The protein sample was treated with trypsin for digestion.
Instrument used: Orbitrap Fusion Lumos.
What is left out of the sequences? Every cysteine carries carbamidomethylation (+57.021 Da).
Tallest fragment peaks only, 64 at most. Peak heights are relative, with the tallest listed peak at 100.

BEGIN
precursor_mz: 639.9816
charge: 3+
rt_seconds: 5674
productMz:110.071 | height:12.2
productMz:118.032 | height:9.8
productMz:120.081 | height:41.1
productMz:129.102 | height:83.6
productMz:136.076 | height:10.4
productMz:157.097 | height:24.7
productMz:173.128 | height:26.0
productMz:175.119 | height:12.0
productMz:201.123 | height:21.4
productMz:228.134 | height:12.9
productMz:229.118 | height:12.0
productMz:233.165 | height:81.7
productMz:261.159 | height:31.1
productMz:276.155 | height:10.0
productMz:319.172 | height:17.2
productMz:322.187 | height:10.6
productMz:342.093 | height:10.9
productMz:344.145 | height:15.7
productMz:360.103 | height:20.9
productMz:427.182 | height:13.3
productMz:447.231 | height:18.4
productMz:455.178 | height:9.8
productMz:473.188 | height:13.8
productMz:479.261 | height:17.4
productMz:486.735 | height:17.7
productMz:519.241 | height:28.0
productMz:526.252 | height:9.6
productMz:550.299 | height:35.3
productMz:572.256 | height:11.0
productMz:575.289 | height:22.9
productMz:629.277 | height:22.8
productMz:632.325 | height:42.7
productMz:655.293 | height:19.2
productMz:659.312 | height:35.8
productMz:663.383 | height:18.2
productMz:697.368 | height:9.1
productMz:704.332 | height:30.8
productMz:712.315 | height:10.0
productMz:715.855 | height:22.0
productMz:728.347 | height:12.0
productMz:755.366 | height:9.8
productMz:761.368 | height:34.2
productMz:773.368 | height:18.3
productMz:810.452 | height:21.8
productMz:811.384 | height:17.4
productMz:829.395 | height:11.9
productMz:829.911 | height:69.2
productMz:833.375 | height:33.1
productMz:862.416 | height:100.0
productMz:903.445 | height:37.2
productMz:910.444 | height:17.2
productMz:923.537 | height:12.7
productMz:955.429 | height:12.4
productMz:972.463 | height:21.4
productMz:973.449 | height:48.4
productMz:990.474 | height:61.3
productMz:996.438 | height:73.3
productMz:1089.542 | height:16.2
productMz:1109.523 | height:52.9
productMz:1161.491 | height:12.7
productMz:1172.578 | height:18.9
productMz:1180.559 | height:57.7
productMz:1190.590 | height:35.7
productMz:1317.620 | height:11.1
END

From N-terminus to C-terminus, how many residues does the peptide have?
17 amino acid residues.

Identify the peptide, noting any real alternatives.
GVEDDLVTVQTELNEEK (prob. 0.99)

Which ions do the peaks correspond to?
ion	m/z
y7	862.416
a2	129.102
y8	990.474
y8-NH3	973.449
y5	632.325
y10	1190.590
y6	761.368
y4	519.241
b2	157.097
b6	629.277
y8-H2O	972.463
int. EDD	360.103
y10-H2O	1172.578
y8-H2O(2+)	486.735
b8-H2O	811.384
b9-H2O	910.444
y9	1089.542
int. VED	344.145
int. EDDL	473.188
b7	728.347
b8	829.395
int. EDD-H2O	342.093
y2	276.155

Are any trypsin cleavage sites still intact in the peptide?
Zero.

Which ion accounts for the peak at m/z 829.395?
Peak at m/z 829.395, assigned b8: the first 8 residues (GVEDDLVT), charge 1+.